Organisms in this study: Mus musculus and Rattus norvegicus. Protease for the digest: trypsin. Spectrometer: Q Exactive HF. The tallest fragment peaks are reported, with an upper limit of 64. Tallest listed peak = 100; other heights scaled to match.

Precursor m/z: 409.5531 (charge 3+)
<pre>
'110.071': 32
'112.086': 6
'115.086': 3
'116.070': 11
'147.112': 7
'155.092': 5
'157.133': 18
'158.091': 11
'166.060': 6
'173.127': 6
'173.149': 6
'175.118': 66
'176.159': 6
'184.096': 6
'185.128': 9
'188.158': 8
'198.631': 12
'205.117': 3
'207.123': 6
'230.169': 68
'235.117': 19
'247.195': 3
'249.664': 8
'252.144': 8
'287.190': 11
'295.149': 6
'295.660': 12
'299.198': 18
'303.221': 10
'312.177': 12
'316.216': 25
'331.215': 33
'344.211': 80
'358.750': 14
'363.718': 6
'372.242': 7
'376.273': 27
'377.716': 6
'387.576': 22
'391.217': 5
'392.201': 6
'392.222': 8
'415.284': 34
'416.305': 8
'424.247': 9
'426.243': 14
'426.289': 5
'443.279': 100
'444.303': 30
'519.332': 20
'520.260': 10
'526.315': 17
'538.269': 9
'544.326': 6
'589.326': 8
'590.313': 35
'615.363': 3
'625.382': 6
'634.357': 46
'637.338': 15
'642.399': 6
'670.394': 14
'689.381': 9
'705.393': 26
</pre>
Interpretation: [TMT6plex]-NVM[Oxidation]VEPHR (99%)
Mods: a TMT 6/10/11-plex tag on the N-terminus and oxidation on M3
Formula: C49[13C]4H88N15[15N]O15S
Theoretical neutral mass: 1225.6440 Da
Explained intensity: 54%
Backbone bonds with an ion: 7 of 7
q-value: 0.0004
Neutral mass: 1225.637 Da
Annotation: 175.118 (y1), 312.177 (y2), 205.117 (y3++), 538.269 (y4), 637.338 (y5), 344.211 (b1), 443.279 (b2), 590.313 (b3), 689.381 (b4), 158.091 (y1-NH3), 295.149 (y2-NH3), 391.217 (y3-H2O), 392.201 (y3-NH3), 520.260 (y4-H2O), 526.315 (b3-CH4SO), 625.382 (b4-CH4SO), 316.216 (a1), 415.284 (a2), 207.123 (int PH-CO), 235.117 (int PH), 110.071 (Imm-H), 112.086 (Imm-R-NH3), 230.169 (intact tag)